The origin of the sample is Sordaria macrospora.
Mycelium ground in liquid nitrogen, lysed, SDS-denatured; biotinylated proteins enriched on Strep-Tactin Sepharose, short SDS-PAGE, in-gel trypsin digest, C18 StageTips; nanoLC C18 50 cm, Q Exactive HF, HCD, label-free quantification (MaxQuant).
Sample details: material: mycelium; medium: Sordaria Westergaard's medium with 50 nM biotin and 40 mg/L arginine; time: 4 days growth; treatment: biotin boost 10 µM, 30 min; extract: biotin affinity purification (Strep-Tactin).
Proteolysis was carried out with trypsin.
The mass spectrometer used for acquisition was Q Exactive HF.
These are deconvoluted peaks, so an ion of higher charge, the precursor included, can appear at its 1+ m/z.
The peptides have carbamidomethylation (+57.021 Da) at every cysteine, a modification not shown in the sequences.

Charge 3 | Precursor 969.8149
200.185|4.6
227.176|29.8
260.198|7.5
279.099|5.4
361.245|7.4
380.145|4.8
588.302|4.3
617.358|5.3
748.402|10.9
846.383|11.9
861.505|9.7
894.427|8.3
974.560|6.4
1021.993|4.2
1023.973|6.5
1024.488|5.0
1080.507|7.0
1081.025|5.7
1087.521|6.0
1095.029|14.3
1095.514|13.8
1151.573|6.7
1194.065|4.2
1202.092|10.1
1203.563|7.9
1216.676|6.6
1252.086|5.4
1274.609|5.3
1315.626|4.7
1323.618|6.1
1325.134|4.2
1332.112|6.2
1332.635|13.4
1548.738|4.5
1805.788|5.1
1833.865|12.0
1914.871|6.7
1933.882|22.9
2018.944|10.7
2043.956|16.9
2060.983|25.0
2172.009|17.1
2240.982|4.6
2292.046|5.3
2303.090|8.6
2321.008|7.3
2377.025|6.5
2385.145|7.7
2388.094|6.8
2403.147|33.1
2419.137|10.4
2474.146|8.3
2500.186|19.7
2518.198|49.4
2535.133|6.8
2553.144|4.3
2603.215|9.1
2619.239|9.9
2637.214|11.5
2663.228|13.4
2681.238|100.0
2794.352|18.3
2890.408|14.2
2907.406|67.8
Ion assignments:
260.198  y2+
361.245  y3+
617.358  y5+
748.402  y6+
974.560  y8+
1216.676  y10+
1833.865  y15+
2060.983  y17+
1095.029  y18++
1151.573  y19++
2403.147  y20+
1202.092  y20++
2518.198  y21+
2681.238  y22+
894.427  y22+++
2794.352  y23+
227.176  b2+
1805.788  b15+
1933.882  b16+
2419.137  b20+
2043.956  y17-NH3+
1021.993  y17-H2O++
2172.009  y18-NH3+
2385.145  y20-H2O+
2500.186  y21-H2O+
2663.228  y22-H2O+
1332.112  y22-H2O++
1332.635  y22-NH3++
588.302  b5-H2O+
279.099  YD internal
380.145  YDT internal
Candidates:
- LLYDTLQNILMGYDNQIIMQQTLK with a calcium ion in place of two protons (+37.947 Da) (unlocalised) (strong, 90%)
Protein: Biotin carboxylase (SMACR_09567, A0A8S8ZG96)
Residues: 796-819
Species: Sordaria macrospora
Measured neutral mass: 2906.423 Da